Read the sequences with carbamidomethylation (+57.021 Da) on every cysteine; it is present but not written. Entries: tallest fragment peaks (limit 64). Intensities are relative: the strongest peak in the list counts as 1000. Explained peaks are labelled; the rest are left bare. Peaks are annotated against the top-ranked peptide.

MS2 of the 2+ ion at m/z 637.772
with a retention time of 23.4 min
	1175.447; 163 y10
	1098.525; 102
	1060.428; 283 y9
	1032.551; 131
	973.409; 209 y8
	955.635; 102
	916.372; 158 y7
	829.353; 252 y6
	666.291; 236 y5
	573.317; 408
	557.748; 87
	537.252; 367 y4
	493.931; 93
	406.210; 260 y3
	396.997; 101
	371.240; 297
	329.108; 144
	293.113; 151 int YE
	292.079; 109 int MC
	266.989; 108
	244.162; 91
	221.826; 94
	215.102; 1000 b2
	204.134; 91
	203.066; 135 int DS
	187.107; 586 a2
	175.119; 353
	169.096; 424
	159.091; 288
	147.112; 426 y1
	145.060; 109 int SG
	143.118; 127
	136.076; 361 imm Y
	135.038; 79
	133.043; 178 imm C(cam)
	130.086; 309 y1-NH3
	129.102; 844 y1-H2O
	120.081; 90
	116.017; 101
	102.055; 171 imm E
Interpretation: VDSGSYEMCVK [confident, 99%]
Modified residues: only the fixed ones; Molecular formula: C52H83N13O20S2; Monoisotopic mass: 1273.5319 Da; Matched intensity: 66%; Residues the ladder does not order: C9-V10

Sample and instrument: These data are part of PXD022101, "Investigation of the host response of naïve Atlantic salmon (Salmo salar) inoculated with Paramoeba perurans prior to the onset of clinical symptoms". Species sampled: Salmo salar. Sample conditions: material: blood serum. The enzyme used for digestion was trypsin. The instrument was Q Exactive, and the fragmentation method was HCD.